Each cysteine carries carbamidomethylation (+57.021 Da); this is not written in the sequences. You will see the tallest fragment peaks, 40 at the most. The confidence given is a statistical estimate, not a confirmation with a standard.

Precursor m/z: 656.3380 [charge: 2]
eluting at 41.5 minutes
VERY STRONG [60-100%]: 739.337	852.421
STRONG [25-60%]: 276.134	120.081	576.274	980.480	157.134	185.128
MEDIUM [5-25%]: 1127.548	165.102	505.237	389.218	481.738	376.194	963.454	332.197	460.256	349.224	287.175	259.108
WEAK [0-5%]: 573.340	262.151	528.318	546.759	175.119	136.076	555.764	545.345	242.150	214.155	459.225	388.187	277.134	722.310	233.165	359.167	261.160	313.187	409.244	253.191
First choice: ALFQLYAENSR
Estimated confidence: 0.99
Theoretical neutral mass: 1310.6619 Da; Mass error: -0.3 ppm; Order not fixed by the main ion series: A1-L2
Peak labels: {"immonium F": 120.081, "immonium Y": 136.076, "a2": 157.134, "y1": 175.119, "b2": 185.128, "int(QL-CO)": 214.155, "int(LF-CO)": 233.165, "int(QL)": 242.150, "int(LF)": 261.160, "y2": 262.151, "int(FQ)": 276.134, "b3": 332.197, "y3-NH3": 359.167, "y3": 376.194, "int(LFQ)": 389.218, "b4": 460.256, "y8-H2O^2": 481.738, "y4": 505.237, "a5": 545.345, "y9-NH3^2": 555.764, "b5": 573.340, "y5": 576.274, "y6-NH3": 722.310, "y6": 739.337, "y7": 852.421, "y8-NH3": 963.454, "y8": 980.480, "y9": 1127.548}

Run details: Sample conditions: run type: standard. Note that fragmentation was by HCD. Source: synthetic peptides.